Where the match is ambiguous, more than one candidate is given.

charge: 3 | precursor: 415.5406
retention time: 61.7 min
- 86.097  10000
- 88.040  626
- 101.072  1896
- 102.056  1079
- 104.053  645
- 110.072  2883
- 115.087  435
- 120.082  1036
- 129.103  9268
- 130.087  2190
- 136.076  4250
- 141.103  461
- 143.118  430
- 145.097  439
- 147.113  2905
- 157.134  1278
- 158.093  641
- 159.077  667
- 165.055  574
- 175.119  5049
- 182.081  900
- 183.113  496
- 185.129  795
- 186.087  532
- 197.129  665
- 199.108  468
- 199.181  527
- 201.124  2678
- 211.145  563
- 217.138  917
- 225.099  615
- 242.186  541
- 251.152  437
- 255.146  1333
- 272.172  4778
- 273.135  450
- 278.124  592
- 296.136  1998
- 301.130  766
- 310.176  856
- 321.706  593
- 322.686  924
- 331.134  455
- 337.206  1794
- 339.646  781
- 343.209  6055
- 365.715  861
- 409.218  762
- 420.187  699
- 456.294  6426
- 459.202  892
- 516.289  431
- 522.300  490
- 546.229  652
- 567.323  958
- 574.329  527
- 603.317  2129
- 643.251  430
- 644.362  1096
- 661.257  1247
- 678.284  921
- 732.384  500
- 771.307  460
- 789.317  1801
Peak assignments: 86.097 = imm(L/I), 88.040 = imm(D), 101.072 = imm(Q), 110.072 = imm(H), 136.076 = imm(Y), 157.134 = internal LA-CO, 158.093 = y1-NH3+, 159.077 = b2+, 175.119 = y1+, 185.129 = internal LA, 225.099 = internal SH, 255.146 = y2-NH3+, 272.172 = y2+, 273.135 = internal HY-CO, 278.124 = b3-H2O+, 296.136 = b3+, 301.130 = internal HY, 331.134 = b6++, 343.209 = y3+, 456.294 = y4+, 459.202 = b4+, 546.229 = b5+, 567.323 = y5-NH3+, 643.251 = b6-H2O+, 661.257 = b6+, 771.307 = b7-H2O+, 789.317 = b7+
Top candidate: ASHYSDQLAPR (very high)
PTMs: none; Formula: C53H81N17O18; Calculated monoisotopic mass: 1243.5945 Da; Precursor mass error: +4.3 ppm; Bond coverage: 9 of 10; Organism: Mus musculus

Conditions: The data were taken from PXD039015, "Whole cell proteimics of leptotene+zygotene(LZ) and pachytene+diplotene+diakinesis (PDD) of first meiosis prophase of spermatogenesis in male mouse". Taxonomy: Mus musculus. Protease: trypsin. Setup: Q Exactive Plus, HCD.